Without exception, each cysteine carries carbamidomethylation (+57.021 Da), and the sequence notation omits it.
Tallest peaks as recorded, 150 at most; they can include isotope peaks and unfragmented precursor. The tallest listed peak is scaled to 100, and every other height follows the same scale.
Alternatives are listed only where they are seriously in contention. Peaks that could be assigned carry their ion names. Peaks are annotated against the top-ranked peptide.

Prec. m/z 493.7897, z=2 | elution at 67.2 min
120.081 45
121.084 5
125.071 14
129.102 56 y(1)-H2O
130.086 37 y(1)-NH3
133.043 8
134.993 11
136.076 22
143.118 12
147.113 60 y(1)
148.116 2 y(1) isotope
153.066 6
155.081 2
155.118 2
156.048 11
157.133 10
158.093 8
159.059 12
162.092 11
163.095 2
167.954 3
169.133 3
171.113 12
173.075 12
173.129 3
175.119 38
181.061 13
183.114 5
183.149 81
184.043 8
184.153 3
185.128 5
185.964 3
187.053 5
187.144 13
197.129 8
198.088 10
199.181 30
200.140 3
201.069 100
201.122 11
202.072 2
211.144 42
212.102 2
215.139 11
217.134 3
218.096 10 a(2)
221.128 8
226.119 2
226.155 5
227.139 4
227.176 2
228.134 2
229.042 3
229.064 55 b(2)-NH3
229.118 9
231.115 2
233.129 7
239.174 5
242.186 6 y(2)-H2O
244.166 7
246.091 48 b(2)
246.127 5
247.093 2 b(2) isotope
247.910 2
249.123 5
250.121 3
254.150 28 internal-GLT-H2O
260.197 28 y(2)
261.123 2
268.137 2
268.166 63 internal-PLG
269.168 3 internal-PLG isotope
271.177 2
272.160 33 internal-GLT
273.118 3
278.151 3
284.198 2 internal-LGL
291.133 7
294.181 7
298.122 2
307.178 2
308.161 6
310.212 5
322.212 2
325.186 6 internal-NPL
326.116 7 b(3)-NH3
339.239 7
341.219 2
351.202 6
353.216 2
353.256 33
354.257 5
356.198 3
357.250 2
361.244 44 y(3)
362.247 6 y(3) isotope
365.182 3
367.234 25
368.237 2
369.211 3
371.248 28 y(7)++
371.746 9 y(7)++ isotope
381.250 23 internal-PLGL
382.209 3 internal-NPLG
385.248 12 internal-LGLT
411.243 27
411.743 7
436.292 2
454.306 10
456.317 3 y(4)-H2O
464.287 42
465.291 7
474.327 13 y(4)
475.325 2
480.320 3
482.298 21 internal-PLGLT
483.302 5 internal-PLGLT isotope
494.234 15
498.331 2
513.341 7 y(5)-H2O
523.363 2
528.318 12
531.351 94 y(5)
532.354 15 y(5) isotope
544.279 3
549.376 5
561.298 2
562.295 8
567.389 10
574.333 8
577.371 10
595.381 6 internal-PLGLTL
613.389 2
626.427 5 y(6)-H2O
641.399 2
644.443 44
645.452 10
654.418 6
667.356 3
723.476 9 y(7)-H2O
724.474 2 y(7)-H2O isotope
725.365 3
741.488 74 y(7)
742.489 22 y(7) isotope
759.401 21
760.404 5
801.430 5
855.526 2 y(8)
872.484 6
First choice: MNPLGLTLK
How sure: near certain, 99%
Elemental formula: C44H79N11O12S
Calculated mass: 985.5630 Da
Precursor mass error: +1.8 ppm
Matched intensity: 44%
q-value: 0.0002
Source protein: Outer membrane protein beta-barrel domain-containing protein (TDE_2567, Q73K24)
Residues whose order the peaks leave open: P3-L4

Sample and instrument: Taxon: Treponema denticola ATCC 35405. Conditions of this sample: strain: ATCC 35405. The proteins were cleaved with trypsin. Instrument | Q Exactive.